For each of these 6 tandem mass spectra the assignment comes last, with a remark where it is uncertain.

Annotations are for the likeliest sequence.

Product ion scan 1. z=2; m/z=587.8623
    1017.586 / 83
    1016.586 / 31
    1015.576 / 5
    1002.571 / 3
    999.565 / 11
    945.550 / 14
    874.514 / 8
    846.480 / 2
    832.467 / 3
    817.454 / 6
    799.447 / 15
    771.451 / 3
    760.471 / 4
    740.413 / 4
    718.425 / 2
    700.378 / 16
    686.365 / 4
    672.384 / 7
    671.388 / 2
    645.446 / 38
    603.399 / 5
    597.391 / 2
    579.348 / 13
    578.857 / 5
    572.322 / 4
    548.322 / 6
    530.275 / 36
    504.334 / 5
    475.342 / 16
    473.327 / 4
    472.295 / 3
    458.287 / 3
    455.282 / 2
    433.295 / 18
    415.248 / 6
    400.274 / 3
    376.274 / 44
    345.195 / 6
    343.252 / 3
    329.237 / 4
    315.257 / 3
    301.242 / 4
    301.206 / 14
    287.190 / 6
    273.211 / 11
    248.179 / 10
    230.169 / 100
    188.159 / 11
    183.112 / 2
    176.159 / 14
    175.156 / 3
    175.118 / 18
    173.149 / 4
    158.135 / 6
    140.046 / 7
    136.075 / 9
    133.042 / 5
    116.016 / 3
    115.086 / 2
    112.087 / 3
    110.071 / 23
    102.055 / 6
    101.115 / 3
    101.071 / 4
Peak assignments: 376.27 is y1 +K(+229.16), 475.34 is y2 +V, 645.45 is y4 +GI, 760.47 is y5 +D, 874.51 is y6 +N, 301.21 is b1 +(+229.16)-A, 415.25 is b2 +N, 530.28 is b3 +D, 700.38 is b5 +GI, 799.45 is b6 +V, 273.21 is a1, 672.38 is a5, 771.45 is a6, 578.86 is precursor-H2O++, 579.35 is precursor-NH3++, 230.17 is intact tag
Rank 1: (+229.16)-ANDGIVK(+229.16)
Certainty: 0.55
Other contenders: none of these [0.45]

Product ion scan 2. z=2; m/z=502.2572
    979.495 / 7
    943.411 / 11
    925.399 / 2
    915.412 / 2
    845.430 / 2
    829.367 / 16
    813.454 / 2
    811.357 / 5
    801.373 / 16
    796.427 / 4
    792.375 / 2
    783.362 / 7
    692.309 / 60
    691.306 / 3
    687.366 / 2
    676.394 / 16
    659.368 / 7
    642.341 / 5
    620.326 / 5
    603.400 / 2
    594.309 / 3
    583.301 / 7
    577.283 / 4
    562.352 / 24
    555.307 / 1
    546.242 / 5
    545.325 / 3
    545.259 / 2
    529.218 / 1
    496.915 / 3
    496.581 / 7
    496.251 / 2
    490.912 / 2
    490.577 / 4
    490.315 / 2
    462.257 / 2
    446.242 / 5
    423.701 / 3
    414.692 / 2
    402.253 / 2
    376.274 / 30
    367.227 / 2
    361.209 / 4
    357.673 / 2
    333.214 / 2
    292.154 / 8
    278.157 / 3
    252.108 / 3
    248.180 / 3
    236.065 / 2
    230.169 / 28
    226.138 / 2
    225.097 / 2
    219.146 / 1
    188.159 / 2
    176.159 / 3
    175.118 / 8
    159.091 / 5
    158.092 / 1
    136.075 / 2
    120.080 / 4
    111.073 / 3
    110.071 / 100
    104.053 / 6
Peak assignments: none
Rank 1: unassigned

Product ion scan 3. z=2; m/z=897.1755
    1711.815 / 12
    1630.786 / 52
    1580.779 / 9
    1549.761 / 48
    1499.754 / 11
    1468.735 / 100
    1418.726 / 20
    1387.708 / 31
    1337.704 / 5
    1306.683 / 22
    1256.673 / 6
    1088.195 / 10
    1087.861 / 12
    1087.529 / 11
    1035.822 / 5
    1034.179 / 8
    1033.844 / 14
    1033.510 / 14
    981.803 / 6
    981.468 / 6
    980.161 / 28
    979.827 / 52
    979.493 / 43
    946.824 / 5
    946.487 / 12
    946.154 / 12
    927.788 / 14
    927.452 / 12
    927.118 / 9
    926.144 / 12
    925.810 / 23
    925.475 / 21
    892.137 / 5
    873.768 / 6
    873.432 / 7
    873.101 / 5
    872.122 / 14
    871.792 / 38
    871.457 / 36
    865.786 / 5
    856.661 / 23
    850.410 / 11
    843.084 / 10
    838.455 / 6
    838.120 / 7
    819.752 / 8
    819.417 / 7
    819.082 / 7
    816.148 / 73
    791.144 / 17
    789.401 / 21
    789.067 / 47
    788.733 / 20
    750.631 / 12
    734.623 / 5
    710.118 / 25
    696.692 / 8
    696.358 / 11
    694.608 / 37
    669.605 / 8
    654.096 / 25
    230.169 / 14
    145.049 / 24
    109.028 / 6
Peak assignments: none
Rank 1: no confident match

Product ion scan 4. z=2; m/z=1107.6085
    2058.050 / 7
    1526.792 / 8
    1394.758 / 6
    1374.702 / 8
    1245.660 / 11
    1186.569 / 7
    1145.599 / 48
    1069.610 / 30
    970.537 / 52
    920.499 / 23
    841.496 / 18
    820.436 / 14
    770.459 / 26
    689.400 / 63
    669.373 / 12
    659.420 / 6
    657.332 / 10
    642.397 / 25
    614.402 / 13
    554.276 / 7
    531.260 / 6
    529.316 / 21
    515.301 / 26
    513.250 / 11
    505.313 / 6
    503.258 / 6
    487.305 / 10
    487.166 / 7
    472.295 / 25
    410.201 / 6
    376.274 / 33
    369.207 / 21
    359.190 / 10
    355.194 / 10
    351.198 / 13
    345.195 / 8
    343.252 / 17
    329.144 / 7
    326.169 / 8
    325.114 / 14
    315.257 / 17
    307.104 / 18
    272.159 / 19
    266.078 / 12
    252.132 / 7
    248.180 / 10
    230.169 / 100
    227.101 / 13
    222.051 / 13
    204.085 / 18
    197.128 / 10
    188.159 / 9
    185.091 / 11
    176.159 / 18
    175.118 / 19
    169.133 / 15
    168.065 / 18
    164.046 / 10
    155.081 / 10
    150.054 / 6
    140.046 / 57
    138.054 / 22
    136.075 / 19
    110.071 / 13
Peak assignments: 376.27 is y1 +K(+229.16), 505.31 is y2 +E, 689.40 is y4 +PS, 820.44 is y5 +M, 1145.60 is y8 +PEV, 343.25 is b1 +(+229.16)-L, 472.30 is b2 +E, 529.32 is b3 +G, 642.40 is b4 +I, 770.46 is b5 +Q, 841.50 is b6 +A, 970.54 is b7 +E, 1069.61 is b8 +V, 1394.76 is b11 +PEV, 487.31 is y2-H2O, 315.26 is a1, 614.40 is a4, 326.17 is internal EVP, 329.14 is internal QAE, 230.17 is intact tag
Rank 1: (+229.16)-LEGIQAEVPEVMPSEK(+229.16)
Certainty: 0.99
Other contenders: n/a

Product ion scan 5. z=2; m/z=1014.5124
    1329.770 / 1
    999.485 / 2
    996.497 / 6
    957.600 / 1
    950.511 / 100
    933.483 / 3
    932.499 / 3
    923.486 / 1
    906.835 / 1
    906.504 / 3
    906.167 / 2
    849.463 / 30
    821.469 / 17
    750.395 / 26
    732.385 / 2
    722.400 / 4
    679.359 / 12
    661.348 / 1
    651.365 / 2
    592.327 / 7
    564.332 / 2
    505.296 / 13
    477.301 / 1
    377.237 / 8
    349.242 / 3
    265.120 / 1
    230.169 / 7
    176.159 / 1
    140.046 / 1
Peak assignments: none
Rank 1: unassigned

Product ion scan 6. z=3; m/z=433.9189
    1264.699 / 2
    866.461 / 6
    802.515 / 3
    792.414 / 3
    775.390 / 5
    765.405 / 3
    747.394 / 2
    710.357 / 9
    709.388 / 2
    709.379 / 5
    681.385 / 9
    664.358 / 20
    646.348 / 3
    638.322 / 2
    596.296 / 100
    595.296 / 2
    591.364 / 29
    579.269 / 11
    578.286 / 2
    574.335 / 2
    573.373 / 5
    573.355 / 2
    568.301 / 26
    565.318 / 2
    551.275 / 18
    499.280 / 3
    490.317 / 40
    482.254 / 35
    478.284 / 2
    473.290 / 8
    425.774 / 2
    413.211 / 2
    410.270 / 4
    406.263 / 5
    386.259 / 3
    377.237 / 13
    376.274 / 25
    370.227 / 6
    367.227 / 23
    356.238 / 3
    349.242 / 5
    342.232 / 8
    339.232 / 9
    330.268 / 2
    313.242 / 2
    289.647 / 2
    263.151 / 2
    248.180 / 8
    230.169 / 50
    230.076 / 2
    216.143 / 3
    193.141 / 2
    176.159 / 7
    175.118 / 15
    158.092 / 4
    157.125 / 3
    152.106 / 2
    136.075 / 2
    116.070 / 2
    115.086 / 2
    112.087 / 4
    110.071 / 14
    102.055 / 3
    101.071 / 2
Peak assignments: 376.27 is y1 +K(+229.16), 490.32 is y2 +N, 591.36 is y3 +T, 367.23 is b1 +(+229.16)-H, 482.25 is b2 +D, 596.30 is b3 +N, 709.38 is b4 +L, 473.29 is y2-NH3, 573.36 is y3-H2O, 574.34 is y3-NH3, 578.29 is b3-H2O, 579.27 is b3-NH3, 289.65 is b3-H2O++, 792.41 is b5-H2O, 339.23 is a1, 568.30 is a3, 681.39 is a4, 230.08 is internal DN, 110.07 is immonium H, 230.17 is intact tag
Rank 1: (+229.16)-HDNLTNK(+229.16)
Certainty: 0.95
Other contenders: n/a

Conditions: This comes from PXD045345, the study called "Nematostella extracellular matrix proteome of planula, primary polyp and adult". Organism: Nematostella vectensis. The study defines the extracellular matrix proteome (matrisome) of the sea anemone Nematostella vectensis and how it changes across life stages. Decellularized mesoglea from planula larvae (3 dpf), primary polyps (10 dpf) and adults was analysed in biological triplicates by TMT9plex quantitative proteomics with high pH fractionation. Protease: trypsin. MS used: Q Exactive.